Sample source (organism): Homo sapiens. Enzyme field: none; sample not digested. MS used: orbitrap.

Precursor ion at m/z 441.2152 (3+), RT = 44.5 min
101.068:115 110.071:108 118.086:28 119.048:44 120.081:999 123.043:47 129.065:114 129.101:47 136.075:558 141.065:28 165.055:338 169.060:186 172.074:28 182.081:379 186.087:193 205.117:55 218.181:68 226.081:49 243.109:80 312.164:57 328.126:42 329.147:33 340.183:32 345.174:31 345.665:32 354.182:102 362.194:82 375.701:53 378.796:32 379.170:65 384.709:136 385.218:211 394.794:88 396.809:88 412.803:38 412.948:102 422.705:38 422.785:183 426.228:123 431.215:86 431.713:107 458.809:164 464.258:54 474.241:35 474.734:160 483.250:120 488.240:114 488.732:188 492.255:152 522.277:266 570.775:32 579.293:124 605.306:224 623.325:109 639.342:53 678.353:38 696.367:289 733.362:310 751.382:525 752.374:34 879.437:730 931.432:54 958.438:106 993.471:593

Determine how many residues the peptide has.
It has 10 residues.

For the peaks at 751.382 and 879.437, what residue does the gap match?
They sit 128.055 apart, and that matches glutamine (Q) (residue mass 128.059).

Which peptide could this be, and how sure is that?
RLDHTQQNFY - 99%

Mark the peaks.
[(120.081, "F immonium"), (879.437, "b7"), (993.471, "b8"), (136.075, "Y immonium"), (751.382, "b6"), (182.081, "y1"), (733.362, "b6-H2O"), (522.277, "b4"), (605.306, "b5-H2O"), (385.218, "b3"), (488.732, "b8-NH3(2+)"), (488.240, "b8-H2O(2+)"), (623.325, "b5"), (110.071, "H immonium"), (431.713, "b7-NH3(2+)"), (431.215, "b7-H2O(2+)"), (243.109, "int QN"), (312.164, "b5(2+)"), (329.147, "y2"), (570.775, "b9(2+)")]

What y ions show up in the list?
y1 and y2.